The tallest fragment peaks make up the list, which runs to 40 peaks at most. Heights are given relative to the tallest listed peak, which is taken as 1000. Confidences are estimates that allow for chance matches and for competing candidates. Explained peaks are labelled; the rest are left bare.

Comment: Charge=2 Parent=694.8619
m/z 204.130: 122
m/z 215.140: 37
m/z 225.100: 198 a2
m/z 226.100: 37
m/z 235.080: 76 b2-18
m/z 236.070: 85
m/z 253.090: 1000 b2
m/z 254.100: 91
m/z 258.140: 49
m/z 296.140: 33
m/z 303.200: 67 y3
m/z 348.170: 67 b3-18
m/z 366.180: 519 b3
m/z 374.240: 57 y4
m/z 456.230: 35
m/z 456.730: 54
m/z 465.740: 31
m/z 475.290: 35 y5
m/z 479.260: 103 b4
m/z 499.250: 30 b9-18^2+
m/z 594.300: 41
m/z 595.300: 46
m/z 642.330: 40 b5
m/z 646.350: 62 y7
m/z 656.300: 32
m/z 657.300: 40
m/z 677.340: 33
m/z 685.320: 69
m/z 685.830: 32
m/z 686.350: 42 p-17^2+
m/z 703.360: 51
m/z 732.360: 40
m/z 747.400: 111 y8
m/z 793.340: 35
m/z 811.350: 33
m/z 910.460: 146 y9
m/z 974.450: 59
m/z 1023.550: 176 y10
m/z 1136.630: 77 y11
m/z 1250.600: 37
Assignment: DHILYTGNTAVGK [99%]
Molecular formula: C61H97N17O20
Calculated mass: 1387.7096 Da
Intensity explained: 71%
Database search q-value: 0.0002
Protein's organism: Rattus norvegicus
Termini: one end was not made by the enzyme
Order not shown by the fragments: D1-H2, G7-N8, V11-K13

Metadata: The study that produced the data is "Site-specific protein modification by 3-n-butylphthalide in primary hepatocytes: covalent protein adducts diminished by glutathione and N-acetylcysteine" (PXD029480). Source organism: Rattus norvegicus. Digestion of the proteins employed trypsin. Instrument = Q Exactive HF-X.